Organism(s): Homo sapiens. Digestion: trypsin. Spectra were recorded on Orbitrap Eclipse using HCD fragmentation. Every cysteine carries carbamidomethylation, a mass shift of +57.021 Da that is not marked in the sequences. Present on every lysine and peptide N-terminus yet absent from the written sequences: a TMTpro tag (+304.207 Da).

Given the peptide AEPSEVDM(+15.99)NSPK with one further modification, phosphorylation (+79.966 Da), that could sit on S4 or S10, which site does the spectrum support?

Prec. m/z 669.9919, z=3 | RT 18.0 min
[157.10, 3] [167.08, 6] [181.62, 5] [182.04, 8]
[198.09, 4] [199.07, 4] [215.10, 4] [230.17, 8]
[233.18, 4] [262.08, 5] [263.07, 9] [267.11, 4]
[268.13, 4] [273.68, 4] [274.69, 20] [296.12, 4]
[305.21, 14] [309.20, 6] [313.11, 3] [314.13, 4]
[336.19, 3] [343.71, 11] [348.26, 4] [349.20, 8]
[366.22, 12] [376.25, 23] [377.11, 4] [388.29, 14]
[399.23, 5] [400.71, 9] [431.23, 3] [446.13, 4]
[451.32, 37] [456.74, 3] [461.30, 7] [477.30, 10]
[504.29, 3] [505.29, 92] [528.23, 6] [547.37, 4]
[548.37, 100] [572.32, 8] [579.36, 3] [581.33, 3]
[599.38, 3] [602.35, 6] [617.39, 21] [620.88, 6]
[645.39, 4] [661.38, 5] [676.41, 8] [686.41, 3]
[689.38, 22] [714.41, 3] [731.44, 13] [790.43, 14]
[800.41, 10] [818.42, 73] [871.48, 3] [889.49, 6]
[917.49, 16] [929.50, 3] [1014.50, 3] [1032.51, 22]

The location is S10: AEPSEVDM(+15.99)NS(+79.97)PK. Judged by b4 at 689.38, b5 at 818.42 and b7 at 1032.51, the fit is to S10 and not to S4.

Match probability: 99%
Annotation: y2 548.37; b2 505.29; b5 818.42; y1 451.32; b1 376.25; b4 689.38; b7 1032.51; y3-H3PO4 617.39; y2²⁺ 274.69; b6 917.49; tag ion 305.21; a5 790.43; y4-H3PO4 731.44; y4-H3PO4²⁺ 366.22; b5-H2O 800.41; a2 477.30; int(DM(+15.99)) 263.07; int(PSEVD) 528.23; y3-H3PO4²⁺ 309.20; a6 889.49; b3 602.35; int(M(+15.99)N) 262.08; a4 661.38; int(EPS-H2O) 296.12; a1 348.26; int(EPS) 314.13; int(VD) 215.10; int(DM(+15.99)N) 377.11; b7-H2O 1014.50